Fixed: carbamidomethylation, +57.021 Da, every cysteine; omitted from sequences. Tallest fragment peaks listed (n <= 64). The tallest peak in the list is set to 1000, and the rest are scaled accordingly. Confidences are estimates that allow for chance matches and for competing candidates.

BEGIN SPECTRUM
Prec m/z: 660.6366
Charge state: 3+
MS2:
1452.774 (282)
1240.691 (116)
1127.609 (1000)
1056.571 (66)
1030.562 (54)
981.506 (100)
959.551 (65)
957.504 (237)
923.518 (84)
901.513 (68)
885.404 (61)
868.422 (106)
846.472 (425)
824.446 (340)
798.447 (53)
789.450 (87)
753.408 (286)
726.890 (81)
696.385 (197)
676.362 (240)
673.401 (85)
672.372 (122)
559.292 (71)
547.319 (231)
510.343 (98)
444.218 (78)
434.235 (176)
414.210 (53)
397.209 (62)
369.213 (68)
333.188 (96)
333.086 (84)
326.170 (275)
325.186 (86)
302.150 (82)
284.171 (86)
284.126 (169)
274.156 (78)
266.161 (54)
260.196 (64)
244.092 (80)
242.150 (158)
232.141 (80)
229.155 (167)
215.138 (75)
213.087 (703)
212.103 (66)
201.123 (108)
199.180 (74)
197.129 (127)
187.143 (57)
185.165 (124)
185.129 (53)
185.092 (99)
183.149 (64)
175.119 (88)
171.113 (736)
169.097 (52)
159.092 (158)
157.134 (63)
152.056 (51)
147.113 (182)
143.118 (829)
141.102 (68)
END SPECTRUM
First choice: GDCWCVDQLGLELTGTR
Conf.: 0.99
Modified residues: only the fixed ones | Precursor mass error: +0.1 ppm | Bond coverage: 9 of 16 | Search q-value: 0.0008 | Protein's organism: Mus musculus | Order taken from the database: G1-C3, W4-Q8, G15-T16
Labelled peaks: 159.092 is immonium W | 175.119 is y1 | 333.086 is b3 | 333.188 is y3 | 434.235 is y4 | 547.319 is y5 | 676.362 is y6 | 789.450 is y7 | 846.472 is y8 | 959.551 is y9

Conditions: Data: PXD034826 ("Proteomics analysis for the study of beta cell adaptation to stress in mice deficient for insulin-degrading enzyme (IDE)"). Origin (species): Mus musculus. Conditions of this sample: strain: NOD; material: pancreatic islets. The proteins were cleaved with trypsin. MS instrument: timsTOF. Note that fragments of known charge are reported as if singly charged.